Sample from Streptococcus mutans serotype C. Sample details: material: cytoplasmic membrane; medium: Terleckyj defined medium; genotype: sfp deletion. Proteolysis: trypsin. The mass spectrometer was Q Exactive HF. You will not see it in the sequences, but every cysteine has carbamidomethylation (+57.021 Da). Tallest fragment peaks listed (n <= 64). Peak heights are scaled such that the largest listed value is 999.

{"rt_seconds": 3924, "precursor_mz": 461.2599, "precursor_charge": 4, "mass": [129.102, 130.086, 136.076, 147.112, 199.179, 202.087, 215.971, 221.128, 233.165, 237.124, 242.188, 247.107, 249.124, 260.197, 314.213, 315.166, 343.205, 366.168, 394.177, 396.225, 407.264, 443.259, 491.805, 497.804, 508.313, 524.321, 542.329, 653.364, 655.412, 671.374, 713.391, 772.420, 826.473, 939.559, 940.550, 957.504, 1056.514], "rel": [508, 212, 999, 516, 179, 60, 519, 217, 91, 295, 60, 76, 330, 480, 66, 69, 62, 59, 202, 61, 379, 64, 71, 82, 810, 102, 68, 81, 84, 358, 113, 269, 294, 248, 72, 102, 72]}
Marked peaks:
| m/z | ion |
|---|---|
| 147.11 | y1 |
| 260.20 | y2 |
| 407.26 | y3 |
| 508.31 | y4 |
| 671.37 | y5 |
| 772.42 | y6 |
| 315.17 | b3 |
| 443.26 | b4 |
| 542.33 | b5 |
| 655.41 | b6 |
| 939.56 | b10 |
| 129.10 | y1-H2O |
| 130.09 | y1-NH3 |
| 242.19 | y2-H2O |
| 653.36 | y5-H2O |
| 1056.51 | y10-H2O |
| 524.32 | b5-H2O |
| 221.13 | internal-TF-CO |
| 249.12 | internal-TF |
| 366.17 | internal-TYT |
| 136.08 | Imm-Y |
Matches:
  KADKVLIGGGMTYTFLK (confidence 99%)
Mods: none | Elemental formula: C85H140N20O23S | Calculated mass: 1841.0121 Da | Cleavages seen: 11 of 16 | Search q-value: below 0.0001 | Taxon: Streptococcus mutans | Stretches of unproven order: K1-D3, I7-G10